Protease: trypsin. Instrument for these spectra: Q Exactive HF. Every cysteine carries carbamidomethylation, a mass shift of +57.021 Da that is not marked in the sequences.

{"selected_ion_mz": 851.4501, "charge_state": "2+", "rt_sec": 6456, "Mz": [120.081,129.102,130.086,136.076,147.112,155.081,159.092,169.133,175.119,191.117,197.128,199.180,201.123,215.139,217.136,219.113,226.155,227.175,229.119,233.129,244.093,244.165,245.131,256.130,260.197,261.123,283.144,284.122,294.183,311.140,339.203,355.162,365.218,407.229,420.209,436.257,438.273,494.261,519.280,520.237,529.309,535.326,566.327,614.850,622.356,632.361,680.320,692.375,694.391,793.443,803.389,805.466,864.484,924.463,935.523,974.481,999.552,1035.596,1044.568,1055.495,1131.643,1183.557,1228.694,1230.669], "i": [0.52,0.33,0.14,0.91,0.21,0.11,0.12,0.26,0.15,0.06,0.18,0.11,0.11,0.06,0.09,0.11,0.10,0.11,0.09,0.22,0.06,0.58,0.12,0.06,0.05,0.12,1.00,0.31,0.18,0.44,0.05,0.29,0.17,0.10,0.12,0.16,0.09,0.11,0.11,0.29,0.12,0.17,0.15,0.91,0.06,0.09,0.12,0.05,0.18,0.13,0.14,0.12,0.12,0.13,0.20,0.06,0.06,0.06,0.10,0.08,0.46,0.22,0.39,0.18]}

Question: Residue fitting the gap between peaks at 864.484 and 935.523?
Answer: That is a gap of 71.039, so it matches alanine (A) (residue mass 71.037).

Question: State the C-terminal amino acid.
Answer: Lysine (K)

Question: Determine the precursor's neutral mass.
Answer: It is 1700.886 Da, since (m/z − 1.00728) × 2 gives that value.

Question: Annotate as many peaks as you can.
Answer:
120.08 imm. F
129.10 y1-H2O
130.09 y1-NH3
136.08 imm. Y
147.11 y1
169.13 int(PV-CO)
197.13 int(PV)
201.12 int(SI)
226.16 y2-H2O
233.13 int(YP-CO)
244.17 y2
261.12 int(YP)
283.14 a2
294.18 int(PPV)
311.14 b2
339.20 int(PVAA)
365.22 int(PPVA)
407.23 y3
436.26 int(PPVAA)
438.27 int(PVAAV)
494.26 y4
535.33 int(PPVAAV)
566.33 y11^2+
614.85 y12^2+
793.44 y7
864.48 y8
935.52 y9
1131.64 y11
1228.69 y12

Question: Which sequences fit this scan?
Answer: FYYPPVAAVSISYPK, 0.99